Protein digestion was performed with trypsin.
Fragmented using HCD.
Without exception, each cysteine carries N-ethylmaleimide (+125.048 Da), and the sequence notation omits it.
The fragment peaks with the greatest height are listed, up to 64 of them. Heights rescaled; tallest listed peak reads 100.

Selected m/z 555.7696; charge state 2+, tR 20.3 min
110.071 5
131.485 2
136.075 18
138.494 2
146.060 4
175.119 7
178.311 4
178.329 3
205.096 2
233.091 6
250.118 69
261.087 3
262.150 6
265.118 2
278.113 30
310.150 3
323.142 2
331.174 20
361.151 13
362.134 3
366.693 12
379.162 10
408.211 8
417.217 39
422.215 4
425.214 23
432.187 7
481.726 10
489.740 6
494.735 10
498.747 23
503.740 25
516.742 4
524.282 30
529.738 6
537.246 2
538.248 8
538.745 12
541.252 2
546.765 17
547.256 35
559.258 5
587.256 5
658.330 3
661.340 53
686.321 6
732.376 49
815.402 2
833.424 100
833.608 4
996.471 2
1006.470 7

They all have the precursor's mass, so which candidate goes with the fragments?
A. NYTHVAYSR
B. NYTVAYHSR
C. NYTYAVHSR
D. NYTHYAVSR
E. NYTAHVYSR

E
How many b and y ions does each candidate match? 12 for A, 10 for B, 10 for C, 10 for D and 15 for E.

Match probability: 0.99
Matched peaks: imm(H) = 110.071 | imm(Y) = 136.075 | y(1) = 175.119 | a(2) = 250.118 | b(2)-NH3 = 261.087 | y(2) = 262.150 | internal YT = 265.118 | b(2) = 278.113 | internal TAH = 310.150 | y(5) 2+ = 331.174 | b(3)-H2O = 361.151 | b(3)-NH3 = 362.134 | y(6) 2+ = 366.693 | b(3) = 379.162 | y(7)-H2O 2+ = 408.211 | y(7) 2+ = 417.217 | y(3) = 425.214 | b(4)-H2O = 432.187 | y(8)-H2O 2+ = 489.740 | y(8) 2+ = 498.747 | y(4) = 524.282 | parent-H2O 2+ = 546.765 | parent-NH3 2+ = 547.256 | a(5) = 559.258 | b(5) = 587.256 | a(6) = 658.330 | y(5) = 661.340 | b(6) = 686.321 | y(6) = 732.376 | y(7) = 833.424